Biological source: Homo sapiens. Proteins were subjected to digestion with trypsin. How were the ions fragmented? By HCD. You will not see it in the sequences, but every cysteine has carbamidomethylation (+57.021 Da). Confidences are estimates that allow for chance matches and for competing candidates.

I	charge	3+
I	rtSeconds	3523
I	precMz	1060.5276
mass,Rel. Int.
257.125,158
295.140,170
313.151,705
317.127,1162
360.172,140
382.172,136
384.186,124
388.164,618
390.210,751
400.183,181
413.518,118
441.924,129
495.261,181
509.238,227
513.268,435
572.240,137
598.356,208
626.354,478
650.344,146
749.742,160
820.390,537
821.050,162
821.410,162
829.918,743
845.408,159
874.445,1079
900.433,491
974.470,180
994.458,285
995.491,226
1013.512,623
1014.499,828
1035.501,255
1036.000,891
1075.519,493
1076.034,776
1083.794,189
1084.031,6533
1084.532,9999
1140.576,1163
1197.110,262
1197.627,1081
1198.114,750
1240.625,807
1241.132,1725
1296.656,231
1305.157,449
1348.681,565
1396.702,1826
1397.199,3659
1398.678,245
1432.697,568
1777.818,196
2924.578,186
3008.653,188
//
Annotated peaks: [(390.210, "y3 +QSR"), (994.458, "y9"), (829.918, "y15²⁺"), (1035.501, "y19²⁺"), (1084.031, "y20²⁺ +P"), (1140.576, "y21²⁺ +L"), (1197.110, "y22²⁺ +L"), (1240.625, "y23²⁺ +S"), (1396.702, "y26²⁺ +PSQ"), (317.127, "b3 +MGQ"), (388.164, "b4 +A"), (572.240, "b6 +PS"), (900.433, "b9 +QSL"), (1013.512, "b10 +L"), (995.491, "b19²⁺"), (1075.519, "y10-H2O"), (821.410, "y15-NH3²⁺"), (1084.532, "b21-H2O²⁺"), (360.172, "a4"), (257.125, "internal GQA"), (295.140, "internal PSQ-H2O"), (313.151, "internal PSQ"), (384.186, "internal QAPS"), (400.183, "internal PSQS"), (509.238, "internal PPAQD"), (513.268, "internal PSQSL"), (626.354, "internal PSQSLL"), (1241.132, "y23²⁺ isotope"), (1397.199, "y26²⁺ isotope")]
Top candidate: MGQAPSQSLLPPAQDQPRSPVPSAFSDQSR (90%)
Chemical formula: C135H215N41O46S | Backbone bonds with an ion: 12 of 29 | Protein's organism: Homo sapiens | Order not fixed by the main ion series: M1-Q3, P5-S6, P12-D15, Q16-S19, P20-V21, P22-D27, Q28-R30